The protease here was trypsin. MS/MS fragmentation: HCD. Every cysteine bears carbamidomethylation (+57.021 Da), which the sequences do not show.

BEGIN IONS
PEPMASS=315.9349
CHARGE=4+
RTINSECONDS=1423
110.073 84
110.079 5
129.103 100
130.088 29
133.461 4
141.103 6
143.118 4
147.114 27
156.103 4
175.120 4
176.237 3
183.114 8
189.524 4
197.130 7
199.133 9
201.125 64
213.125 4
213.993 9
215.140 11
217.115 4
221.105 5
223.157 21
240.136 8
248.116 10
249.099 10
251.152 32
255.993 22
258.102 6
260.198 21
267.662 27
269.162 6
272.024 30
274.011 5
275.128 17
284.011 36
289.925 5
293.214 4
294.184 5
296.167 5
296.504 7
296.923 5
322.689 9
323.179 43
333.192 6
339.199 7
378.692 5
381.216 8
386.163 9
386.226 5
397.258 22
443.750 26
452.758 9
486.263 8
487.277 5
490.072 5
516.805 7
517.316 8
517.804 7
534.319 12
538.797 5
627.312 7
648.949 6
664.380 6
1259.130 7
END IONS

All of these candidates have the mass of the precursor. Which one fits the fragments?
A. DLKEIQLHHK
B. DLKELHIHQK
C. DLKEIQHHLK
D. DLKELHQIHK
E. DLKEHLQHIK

C, peptide DLKEIQHHLK. Matches (b and y ions) = 6 for A, 4 for B, 9 for C, 6 for D and 7 for E.

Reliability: 0.99
Fragment annotation: y1 at 147.114; y2 at 260.198; y3 at 397.258; y3^2+ at 199.133; y4 at 534.319; y4^2+ at 267.662; y7^2+ at 452.758; y8^2+ at 516.805; b4 at 486.263; y1-18 at 129.103; y1-17 at 130.088; y5-17^2+ at 323.179; y7-18^2+ at 443.750; a2 at 201.125; int. HL-28 at 223.157; int. HL at 251.152; int. HH at 275.128; immonium H at 110.073